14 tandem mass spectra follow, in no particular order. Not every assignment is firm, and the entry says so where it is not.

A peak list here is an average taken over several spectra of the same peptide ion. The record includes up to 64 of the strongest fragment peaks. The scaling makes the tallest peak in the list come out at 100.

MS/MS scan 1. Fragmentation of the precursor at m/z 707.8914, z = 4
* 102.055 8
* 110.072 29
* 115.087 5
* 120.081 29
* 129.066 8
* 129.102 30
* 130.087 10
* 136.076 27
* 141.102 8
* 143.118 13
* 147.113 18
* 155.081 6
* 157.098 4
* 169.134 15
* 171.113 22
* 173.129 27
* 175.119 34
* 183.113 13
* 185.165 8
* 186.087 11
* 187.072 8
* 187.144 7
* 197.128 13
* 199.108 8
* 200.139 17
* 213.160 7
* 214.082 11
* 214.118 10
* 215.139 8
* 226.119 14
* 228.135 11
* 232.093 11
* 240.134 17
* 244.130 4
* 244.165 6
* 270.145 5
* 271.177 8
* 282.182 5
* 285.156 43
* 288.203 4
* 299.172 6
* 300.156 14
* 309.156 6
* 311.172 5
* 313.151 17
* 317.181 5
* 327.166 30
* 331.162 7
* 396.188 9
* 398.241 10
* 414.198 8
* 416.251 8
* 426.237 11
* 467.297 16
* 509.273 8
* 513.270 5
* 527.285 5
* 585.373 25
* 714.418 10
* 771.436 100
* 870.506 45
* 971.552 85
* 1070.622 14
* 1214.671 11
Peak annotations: {"imm E": 102.055, "a2": 173.129, "y1": 175.119, "b2-H2O": 183.113, "int. SGS-H2O": 214.082, "int. GSV-H2O": 226.119, "int. SGS": 232.093, "int. GSV": 244.130, "y2-NH3": 271.177, "y2": 288.203, "int. SGSV": 331.162, "y4-NH3": 467.297, "y5": 585.373, "y6": 714.418, "y7": 771.436, "y8": 870.506, "y9": 971.552, "y10": 1070.622, "y12": 1214.671}
Proposed peptide: ISNMDEIKELIKLSGSVTVGETPVIR [high]
Protein: PTS system glucose-specific EIIA component (crr, P69783)

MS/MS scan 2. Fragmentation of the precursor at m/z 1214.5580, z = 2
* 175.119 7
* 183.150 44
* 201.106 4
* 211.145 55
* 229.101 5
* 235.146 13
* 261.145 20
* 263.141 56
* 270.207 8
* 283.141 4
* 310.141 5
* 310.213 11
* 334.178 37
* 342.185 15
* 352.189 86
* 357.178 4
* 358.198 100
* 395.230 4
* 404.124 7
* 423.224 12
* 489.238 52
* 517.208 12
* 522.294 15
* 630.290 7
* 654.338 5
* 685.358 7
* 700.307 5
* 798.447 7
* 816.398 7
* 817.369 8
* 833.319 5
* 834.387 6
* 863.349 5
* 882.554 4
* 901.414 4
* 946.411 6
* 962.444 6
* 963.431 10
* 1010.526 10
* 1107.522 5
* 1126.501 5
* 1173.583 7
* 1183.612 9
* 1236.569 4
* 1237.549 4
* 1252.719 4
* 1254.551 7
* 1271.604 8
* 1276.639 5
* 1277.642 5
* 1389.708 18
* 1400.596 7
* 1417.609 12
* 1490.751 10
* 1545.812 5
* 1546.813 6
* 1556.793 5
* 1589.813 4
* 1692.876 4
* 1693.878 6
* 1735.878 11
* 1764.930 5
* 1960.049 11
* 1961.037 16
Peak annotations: {"y2": 261.145, "int. PDP": 310.141, "int. PLV": 310.213, "int. MPL": 342.185, "int. NEL": 357.178, "y3": 358.198, "int. C[+57.0215]NE": 404.124, "int. PDPL": 423.224, "y4": 489.238, "b4": 517.208, "int. PDPLV": 522.294, "b5": 630.290, "y7": 798.447, "b7-NH3": 817.369, "b7": 834.387, "b8-NH3": 946.411, "b8": 963.431, "y9": 1010.526, "b9": 1126.501, "y10": 1173.583, "b11-H2O": 1400.596}
Proposed peptide: IC[+57.0215]NELGFEYQ[+0.9840]YPDPLVMPLE [very high]
Protein: Protein YeeZ (yeeZ, P0AD12)

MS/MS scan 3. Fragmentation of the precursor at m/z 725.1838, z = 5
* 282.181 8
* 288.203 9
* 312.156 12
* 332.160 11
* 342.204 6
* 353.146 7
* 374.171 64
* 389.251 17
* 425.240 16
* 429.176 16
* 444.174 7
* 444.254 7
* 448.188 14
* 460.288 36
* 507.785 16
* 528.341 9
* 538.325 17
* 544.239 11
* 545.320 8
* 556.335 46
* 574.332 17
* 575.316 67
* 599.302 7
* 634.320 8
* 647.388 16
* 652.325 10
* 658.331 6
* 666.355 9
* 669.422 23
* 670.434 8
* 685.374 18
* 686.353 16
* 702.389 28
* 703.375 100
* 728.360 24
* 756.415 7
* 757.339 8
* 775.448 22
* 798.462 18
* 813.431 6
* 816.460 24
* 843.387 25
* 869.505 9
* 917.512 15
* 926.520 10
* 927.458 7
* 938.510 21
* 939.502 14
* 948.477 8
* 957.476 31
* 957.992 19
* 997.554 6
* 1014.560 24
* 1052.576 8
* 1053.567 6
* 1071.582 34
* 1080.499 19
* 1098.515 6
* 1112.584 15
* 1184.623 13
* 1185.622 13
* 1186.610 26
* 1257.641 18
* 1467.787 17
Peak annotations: {"int. PLA": 282.181, "y2": 288.203, "int. PFS": 332.160, "b3": 342.204, "y3": 389.251, "b4-H2O": 425.240, "y4": 460.288, "y9^2+": 507.785, "a5": 528.341, "b5-H2O": 538.325, "int. PFSDP": 544.239, "b5": 556.335, "y5": 575.316, "b6": 669.422, "b6 isotope": 670.434, "y6-NH3": 686.353, "y6": 703.375, "b7": 798.462, "y7": 816.460, "b8": 869.505, "y8": 917.512, "b9": 926.520, "y18-H2O^2+": 948.477, "b10": 997.554, "y9": 1014.560, "y10-H2O": 1053.567, "y10": 1071.582, "b11": 1112.584, "y11": 1186.610, "y12": 1257.641, "y14": 1467.787}
Proposed peptide: IIDTLIEAGADALELGIPFSDPLADGPTIQN[+0.9840]ATLR [very high]
Protein: Tryptophan synthase alpha chain (trpA, P0A877)

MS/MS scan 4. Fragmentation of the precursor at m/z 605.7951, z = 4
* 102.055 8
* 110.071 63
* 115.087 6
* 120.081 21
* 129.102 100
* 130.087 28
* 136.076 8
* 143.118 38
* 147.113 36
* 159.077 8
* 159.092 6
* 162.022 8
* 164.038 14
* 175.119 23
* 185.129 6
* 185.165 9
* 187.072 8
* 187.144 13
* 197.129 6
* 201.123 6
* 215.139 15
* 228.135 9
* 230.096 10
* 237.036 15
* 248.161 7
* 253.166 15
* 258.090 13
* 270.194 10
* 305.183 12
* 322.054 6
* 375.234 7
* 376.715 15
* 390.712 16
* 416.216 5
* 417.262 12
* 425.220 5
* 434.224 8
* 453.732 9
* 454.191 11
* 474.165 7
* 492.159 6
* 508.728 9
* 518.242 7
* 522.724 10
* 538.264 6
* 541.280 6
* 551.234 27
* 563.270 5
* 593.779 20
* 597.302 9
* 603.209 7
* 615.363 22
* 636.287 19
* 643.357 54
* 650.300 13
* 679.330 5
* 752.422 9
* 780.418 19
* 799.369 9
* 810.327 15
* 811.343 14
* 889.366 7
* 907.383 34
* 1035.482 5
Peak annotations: {"imm E": 102.055, "imm H": 110.071, "imm F": 120.081, "y1-H2O": 129.102, "y1-NH3": 130.087, "y1": 147.113, "int. GT": 159.077, "int. EG": 187.072, "int. GIG": 228.135, "int. PC[+57.0215]-CO": 230.096, "y2": 248.161, "b2-NH3": 253.166, "int. PC[+57.0215]": 258.090, "b2": 270.194, "y3": 305.183, "b6^2+": 390.712, "y4-H2O": 416.216, "b3": 417.262, "y4": 434.224, "y8^2+": 454.191, "int. PC[+57.0215]SE": 474.165, "y9^2+": 518.242, "y5": 563.270, "int. PC[+57.0215]SEE": 603.209, "a5": 615.363, "y16^3+": 636.287, "b5": 643.357, "y6": 650.300, "a6": 752.422, "b6": 780.418, "y7": 810.327, "y7 isotope": 811.343, "y8-H2O": 889.366, "y8": 907.383, "y9": 1035.482}
Proposed peptide: IRFPEHC[+162.0528]GIGIKPC[+57.0215]SEEGTK [very high]
Protein: Isocitrate dehydrogenase [NADP] (icd, P08200)

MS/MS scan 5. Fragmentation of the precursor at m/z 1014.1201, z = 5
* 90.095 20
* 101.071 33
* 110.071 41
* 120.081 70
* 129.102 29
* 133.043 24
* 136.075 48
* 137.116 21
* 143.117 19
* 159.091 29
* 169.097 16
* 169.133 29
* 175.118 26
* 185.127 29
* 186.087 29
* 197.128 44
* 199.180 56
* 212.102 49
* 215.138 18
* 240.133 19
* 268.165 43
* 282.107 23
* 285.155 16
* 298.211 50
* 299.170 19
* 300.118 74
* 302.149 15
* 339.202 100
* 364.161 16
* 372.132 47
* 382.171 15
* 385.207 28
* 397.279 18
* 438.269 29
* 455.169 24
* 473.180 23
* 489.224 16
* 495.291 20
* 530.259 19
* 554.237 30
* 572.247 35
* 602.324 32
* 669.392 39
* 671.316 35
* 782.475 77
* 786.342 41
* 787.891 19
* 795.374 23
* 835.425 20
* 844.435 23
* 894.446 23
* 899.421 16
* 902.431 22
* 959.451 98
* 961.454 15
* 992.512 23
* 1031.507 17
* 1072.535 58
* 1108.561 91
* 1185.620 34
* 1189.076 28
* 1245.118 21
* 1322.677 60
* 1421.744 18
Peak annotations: {"imm Q": 101.071, "imm H": 110.071, "imm F": 120.081, "imm C(cam)": 133.043, "y1": 175.118, "a2": 199.180, "int. PSD-H2O": 282.107, "int. IGGG": 285.155, "b3": 298.211, "int. GQI": 299.170, "int. PSD": 300.118, "int. PGF": 302.149, "b4": 397.279, "int. PGFID": 530.259, "y6": 602.324, "b7": 669.392, "b8": 782.475, "y17-NH3^2+": 835.425, "y10": 902.431, "y11": 959.451, "y12": 1072.535, "y22^2+": 1108.561, "y13": 1185.620, "y24^2+": 1245.118, "y14": 1322.677, "y15": 1421.744}
Proposed peptide: IIAVASNIPSDIVPDC[+57.0215]TVVDLSGQILC[+57.0215]PGFIDQHVHLIGGGGEAGPTTR [high]

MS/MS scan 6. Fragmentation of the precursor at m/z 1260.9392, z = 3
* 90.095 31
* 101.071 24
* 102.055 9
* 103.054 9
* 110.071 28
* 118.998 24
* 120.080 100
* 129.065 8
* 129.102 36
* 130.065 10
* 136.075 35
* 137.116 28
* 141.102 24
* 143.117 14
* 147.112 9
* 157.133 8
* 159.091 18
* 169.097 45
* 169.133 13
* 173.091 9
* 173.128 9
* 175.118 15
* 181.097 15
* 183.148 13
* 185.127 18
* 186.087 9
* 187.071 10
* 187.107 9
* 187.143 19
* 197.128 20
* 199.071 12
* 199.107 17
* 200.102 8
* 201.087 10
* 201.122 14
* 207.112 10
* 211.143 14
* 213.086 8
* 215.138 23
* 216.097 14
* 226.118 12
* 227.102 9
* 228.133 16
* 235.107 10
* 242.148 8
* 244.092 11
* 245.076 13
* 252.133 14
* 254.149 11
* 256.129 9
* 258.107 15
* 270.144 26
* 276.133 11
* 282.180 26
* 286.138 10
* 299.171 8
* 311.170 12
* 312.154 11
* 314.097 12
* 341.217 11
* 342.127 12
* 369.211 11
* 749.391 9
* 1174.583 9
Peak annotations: {"imm E": 102.055, "imm H": 110.071, "imm F": 120.080, "imm Y": 136.075, "y1": 175.118, "a2": 187.143, "b2-H2O": 197.128, "b2": 215.138, "b3-H2O": 312.154}
Proposed peptide: ITDTSSVFNTDLLYTIELGHGLNVAECMAHSAMAR [low]

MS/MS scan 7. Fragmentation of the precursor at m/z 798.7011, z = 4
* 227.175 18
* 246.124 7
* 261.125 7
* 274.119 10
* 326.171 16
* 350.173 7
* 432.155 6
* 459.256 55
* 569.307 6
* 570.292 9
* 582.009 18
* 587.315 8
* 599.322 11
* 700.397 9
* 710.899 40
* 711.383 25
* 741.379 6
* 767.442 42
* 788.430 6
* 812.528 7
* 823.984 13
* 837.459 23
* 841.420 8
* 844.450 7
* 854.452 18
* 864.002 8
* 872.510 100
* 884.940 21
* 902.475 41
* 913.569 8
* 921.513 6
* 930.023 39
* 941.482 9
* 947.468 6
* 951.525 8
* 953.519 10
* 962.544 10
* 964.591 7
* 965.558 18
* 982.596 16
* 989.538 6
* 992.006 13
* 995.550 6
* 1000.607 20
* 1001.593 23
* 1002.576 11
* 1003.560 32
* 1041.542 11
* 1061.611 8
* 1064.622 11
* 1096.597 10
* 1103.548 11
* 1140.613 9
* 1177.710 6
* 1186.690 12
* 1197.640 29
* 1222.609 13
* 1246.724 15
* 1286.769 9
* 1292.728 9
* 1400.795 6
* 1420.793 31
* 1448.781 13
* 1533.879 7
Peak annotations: {"b2": 227.175, "int. SW-CO": 246.124, "int. SW": 274.119, "int. DPL": 326.171, "y4": 459.256, "y5-H2O": 569.307, "y5-NH3": 570.292, "y16^3+": 582.009, "y5": 587.315, "y6": 700.397, "y13^2+": 710.899, "y14^2+": 767.442, "b8": 812.528, "y15^2+": 823.984, "y7": 837.459, "y16-NH3^2+": 864.002, "y16^2+": 872.510, "b9": 913.569, "y17-NH3^2+": 921.513, "y17^2+": 930.023, "y8": 965.558, "b10-H2O": 982.596, "b10": 1000.607, "y18^2+": 1003.560, "y9": 1064.622, "y19^2+": 1096.597, "y10": 1177.710, "b11": 1186.690, "y11": 1292.728, "y13": 1420.793, "b13": 1448.781, "y14": 1533.879}
Proposed peptide: ILSKLGVTTSWFDPLIGADIVKHLQPNTK [very high]
Protein: Cystathionine beta-lyase MetC (metC, P06721)

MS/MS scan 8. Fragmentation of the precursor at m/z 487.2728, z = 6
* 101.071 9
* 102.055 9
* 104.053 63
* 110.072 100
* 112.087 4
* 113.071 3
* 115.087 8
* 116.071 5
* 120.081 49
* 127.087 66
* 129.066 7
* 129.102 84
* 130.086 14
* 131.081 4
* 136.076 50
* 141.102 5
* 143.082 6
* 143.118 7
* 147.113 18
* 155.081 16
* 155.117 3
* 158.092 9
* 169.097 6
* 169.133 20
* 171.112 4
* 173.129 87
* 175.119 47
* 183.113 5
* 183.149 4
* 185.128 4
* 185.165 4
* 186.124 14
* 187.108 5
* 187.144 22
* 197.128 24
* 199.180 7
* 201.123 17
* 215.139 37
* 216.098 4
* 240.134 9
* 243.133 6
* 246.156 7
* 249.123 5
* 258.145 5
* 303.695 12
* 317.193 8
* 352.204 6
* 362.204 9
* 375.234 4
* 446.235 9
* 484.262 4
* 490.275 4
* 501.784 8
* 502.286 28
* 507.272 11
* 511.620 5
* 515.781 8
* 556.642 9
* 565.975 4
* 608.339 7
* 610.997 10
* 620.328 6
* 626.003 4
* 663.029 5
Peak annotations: {"imm Q": 101.071, "imm M": 104.053, "imm H": 110.072, "imm R-NH3": 112.087, "b2-NH3^2+": 127.087, "y1-H2O": 129.102, "y1-NH3": 130.086, "y1": 147.113, "y2-NH3": 258.145, "b6-H2O^2+": 352.204, "y3": 362.204, "p-H2O^6+": 484.262, "b9-NH3^2+": 507.272, "b9^2+": 515.781, "b16^3+": 608.339}
Proposed peptide: IRLNHSATHLMHAALRQVLGTHVSQK [low]

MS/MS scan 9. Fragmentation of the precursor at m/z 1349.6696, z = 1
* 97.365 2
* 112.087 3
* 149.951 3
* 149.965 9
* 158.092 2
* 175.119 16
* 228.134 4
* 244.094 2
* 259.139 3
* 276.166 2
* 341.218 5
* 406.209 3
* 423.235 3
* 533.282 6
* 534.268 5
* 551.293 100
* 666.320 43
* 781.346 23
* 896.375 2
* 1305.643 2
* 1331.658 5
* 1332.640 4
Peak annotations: {"imm R-NH3": 112.087, "y1": 175.119, "b2": 228.134, "int. N[+0.9840]Q": 244.094, "y2": 276.166, "b3": 341.218, "y3": 423.235, "y4-H2O": 533.282, "y4": 551.293, "y5": 666.320, "y6": 781.346, "y7": 896.375, "p-H2O": 1331.658, "p-NH3": 1332.640}
Proposed peptide: INLLDDN[+0.9840]QFTR [very high]
Protein: Outer membrane porin C (ompC, P06996)

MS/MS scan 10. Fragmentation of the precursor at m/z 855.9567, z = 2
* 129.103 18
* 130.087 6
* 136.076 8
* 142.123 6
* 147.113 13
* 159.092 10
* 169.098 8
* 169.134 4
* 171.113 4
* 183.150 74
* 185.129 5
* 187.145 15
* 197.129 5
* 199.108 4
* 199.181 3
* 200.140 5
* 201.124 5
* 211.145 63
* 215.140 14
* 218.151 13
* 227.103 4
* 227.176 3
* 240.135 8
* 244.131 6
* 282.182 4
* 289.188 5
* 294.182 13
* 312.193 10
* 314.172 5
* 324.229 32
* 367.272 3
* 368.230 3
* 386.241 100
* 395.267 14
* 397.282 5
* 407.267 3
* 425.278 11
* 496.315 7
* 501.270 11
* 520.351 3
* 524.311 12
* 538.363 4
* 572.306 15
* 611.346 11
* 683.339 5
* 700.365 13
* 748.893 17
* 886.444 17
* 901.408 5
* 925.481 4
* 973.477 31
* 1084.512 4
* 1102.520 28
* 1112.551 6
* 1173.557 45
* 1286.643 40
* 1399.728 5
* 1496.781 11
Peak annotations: {"y1-H2O": 129.103, "y1-NH3": 130.087, "y1": 147.113, "imm W": 159.092, "int. PA": 169.098, "int. TP-CO": 171.113, "int. PI-CO": 183.150, "int. LA": 185.129, "a2": 187.145, "b2-H2O": 197.129, "int. TP": 199.108, "int. IL-CO": 199.181, "y2-H2O": 200.140, "y2-NH3": 201.124, "int. PI": 211.145, "b2": 215.140, "y2": 218.151, "int. IL": 227.176, "int. PAA": 240.135, "y3": 289.188, "b3-H2O": 294.182, "b3": 312.193, "int. LAE": 314.172, "int. PIL": 324.229, "y4-H2O": 368.230, "y4": 386.241, "int. PILA": 395.267, "a4": 397.282, "b4-H2O": 407.267, "b4": 425.278, "y5": 501.270, "b5-H2O": 520.351, "int. PILAE": 524.311, "b5": 538.363, "y6": 572.306, "int. PILAES": 611.346, "y7-NH3": 683.339, "y7": 700.365, "y14^2+": 748.893, "y8": 886.444, "y9": 973.477, "y10-H2O": 1084.512, "y10": 1102.520, "y11": 1173.557, "y12": 1286.643, "y13": 1399.728, "y14": 1496.781}
Proposed peptide: ITPILAESWQADPAAK [very high]

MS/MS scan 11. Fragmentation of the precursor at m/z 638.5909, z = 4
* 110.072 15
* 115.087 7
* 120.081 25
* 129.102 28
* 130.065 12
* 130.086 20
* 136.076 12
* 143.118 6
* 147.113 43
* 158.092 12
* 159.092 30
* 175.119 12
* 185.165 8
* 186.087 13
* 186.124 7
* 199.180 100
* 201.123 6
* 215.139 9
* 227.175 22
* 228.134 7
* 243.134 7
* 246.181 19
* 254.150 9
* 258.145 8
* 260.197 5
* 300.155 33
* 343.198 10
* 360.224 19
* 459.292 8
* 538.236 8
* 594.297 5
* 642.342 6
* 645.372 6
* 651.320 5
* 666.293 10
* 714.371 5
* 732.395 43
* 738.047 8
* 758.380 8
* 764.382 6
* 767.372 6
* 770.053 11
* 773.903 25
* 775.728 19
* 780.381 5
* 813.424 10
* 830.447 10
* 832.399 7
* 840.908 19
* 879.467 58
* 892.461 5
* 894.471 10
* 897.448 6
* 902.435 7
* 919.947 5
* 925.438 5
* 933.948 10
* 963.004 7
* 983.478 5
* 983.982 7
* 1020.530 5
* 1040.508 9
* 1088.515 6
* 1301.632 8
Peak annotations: {"imm H": 110.072, "imm F": 120.081, "y1-H2O": 129.102, "y1-NH3": 130.086, "y1": 147.113, "int. NA-CO": 158.092, "imm W": 159.092, "int. NA": 186.087, "a2": 199.180, "int. SL": 201.123, "b2": 227.175, "int. IN": 228.134, "y2": 246.181, "y3-NH3": 343.198, "y3": 360.224, "y4": 459.292, "y16^3+": 642.342, "y5": 645.372, "y13^2+": 773.903, "y20^3+": 775.728, "y21^3+": 813.424, "y14^2+": 830.447, "b8": 892.461, "y15^2+": 894.471, "y16^2+": 963.004}
Proposed peptide: IINATNHQLPGDRESLFWVNVK [very high]

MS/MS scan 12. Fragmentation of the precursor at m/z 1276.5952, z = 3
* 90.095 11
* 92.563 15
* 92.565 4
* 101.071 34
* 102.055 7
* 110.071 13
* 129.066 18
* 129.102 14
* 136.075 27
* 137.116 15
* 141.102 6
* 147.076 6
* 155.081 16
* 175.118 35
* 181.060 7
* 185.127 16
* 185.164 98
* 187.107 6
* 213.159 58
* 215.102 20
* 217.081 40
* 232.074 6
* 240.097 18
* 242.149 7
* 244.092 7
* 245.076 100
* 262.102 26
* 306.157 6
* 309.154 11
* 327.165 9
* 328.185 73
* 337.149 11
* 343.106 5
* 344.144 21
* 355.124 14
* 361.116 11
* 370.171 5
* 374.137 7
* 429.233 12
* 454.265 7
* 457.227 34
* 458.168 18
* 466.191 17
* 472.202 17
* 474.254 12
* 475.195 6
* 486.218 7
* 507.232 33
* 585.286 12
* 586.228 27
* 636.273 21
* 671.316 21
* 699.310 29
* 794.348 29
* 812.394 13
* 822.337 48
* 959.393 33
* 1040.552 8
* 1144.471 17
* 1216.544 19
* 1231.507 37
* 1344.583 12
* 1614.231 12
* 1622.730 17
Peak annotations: {"imm Q": 101.071, "imm E": 102.055, "imm H": 110.071, "int. GA": 129.066, "int. PG": 155.081, "y1": 175.118, "a2": 185.164, "int. VD-CO": 187.107, "b2": 213.159, "int. VD": 215.102, "int. DE-CO": 217.081, "int. QL": 242.149, "int. EGG": 244.092, "int. DE": 245.076, "y2": 306.157, "b3": 328.185, "int. AEC[+57.0215]-H2O": 343.106, "int. VDE": 344.144, "int. AEC[+57.0215]": 361.116, "a4": 429.233, "b4": 457.227, "int. VDEQ": 472.202, "y5": 507.232, "b5": 585.286, "y6": 636.273, "y8": 822.337, "y9": 959.393, "y11": 1144.471, "y12": 1231.507, "y13": 1344.583}
Proposed peptide: IVDEQPGAEC[+57.0215]QLIGTATGKQSNWLSGQHGEEGGSMR [high]
Protein: Uncharacterized protein YjeI (yjeI, P0AF70)

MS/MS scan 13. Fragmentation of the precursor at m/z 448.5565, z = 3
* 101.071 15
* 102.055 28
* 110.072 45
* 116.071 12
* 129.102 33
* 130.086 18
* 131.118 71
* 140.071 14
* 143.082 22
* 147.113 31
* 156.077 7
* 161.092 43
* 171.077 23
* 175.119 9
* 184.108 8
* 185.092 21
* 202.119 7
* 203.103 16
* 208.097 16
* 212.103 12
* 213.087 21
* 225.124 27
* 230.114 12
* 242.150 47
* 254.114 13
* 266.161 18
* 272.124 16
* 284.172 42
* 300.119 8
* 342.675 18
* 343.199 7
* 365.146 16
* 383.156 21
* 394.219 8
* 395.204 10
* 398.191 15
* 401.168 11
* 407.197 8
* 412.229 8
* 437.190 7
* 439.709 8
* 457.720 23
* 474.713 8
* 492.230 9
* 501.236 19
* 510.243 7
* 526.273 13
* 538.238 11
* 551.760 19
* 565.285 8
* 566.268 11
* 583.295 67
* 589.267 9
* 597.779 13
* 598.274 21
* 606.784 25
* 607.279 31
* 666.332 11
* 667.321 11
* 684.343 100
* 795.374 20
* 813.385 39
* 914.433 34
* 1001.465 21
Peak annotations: {"imm Q": 101.071, "imm E": 102.055, "imm H": 110.072, "y1-H2O": 129.102, "y1-NH3": 130.086, "y1": 147.113, "int. QT-CO": 202.119, "int. QT-H2O": 212.103, "b2-NH3": 225.124, "int. QT": 230.114, "b2": 242.150, "y2-H2O": 266.161, "y2": 284.172, "y6^2+": 342.675, "b3": 343.199, "y3-H2O": 394.219, "y3-NH3": 395.204, "y7-H2O^2+": 398.191, "y7^2+": 407.197, "y3": 412.229, "int. GNQH": 437.190, "y8^2+": 457.720, "y9-H2O^2+": 492.230, "y9^2+": 501.236, "y4": 526.273, "y10^2+": 551.760, "y5-NH3": 566.268, "y5": 583.295, "y11-H2O^2+": 606.784, "y11-NH3^2+": 607.279, "y6-H2O": 666.332, "y6-NH3": 667.321, "y6": 684.343, "y7-H2O": 795.374, "y7": 813.385, "y8": 914.433, "y9": 1001.465}
Proposed peptide: IQTSTETGNQHK [very high]
Protein: TraT complement resistance protein (traT, P13979)

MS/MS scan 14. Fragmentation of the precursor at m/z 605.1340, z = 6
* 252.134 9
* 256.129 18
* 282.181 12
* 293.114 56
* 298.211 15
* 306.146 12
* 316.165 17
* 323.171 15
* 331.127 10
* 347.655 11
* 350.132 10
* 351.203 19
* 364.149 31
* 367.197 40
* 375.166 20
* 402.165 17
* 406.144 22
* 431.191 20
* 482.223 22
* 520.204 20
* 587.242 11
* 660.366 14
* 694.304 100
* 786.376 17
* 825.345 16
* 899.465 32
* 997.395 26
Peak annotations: {"int. PGP": 252.134, "int. PAL": 282.181, "b3": 298.211, "int. PGPA": 323.171, "y6^2+": 347.655, "b7-H2O^2+": 351.203, "y3": 367.197, "y4": 482.223, "b12^2+": 660.366, "y6": 694.304, "y7": 825.345, "y9": 997.395}
Proposed peptide: IIAVGHQHHLNVVGWNPGPALSISMGDMPDDGYK [low]

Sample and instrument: The sample derives from Escherichia coli. Ion dissociation was performed by HCD.